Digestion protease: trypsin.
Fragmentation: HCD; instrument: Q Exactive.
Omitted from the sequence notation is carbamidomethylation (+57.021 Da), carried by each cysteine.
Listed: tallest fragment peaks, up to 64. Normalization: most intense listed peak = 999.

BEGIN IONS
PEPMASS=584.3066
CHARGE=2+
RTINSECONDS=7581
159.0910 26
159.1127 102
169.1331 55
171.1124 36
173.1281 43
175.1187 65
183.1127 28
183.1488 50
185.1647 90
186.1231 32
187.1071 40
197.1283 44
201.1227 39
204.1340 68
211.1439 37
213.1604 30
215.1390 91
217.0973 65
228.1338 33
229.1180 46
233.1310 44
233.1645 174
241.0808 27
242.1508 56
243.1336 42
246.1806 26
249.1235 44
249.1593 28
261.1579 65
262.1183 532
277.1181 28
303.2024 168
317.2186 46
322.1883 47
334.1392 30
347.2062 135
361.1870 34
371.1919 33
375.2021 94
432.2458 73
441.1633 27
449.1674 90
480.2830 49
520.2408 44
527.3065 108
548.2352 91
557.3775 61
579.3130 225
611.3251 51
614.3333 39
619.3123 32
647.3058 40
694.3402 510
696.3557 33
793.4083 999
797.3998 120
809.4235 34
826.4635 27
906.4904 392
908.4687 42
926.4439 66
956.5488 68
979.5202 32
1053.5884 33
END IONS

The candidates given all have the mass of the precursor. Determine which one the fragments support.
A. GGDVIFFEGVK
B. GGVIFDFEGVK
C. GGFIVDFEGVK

The answer is C. b and y ions matched in the spectrum: 4 for A, 5 for B and 9 for C.

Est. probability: 99%
Assigned peaks:
y7 793.4083
b3 262.1183
y6 694.3402
y8 906.4904
y5 579.3130
internal FI-CO 233.1645
y3 303.2024
a4 347.2062
b4 375.2021
internal DFEG 449.1674
internal IV-CO 185.1647
y4 432.2458
internal FI 261.1579
internal FE-CO 249.1235
internal IV 213.1604
internal FEG 334.1392
internal FE 277.1181
y2 246.1806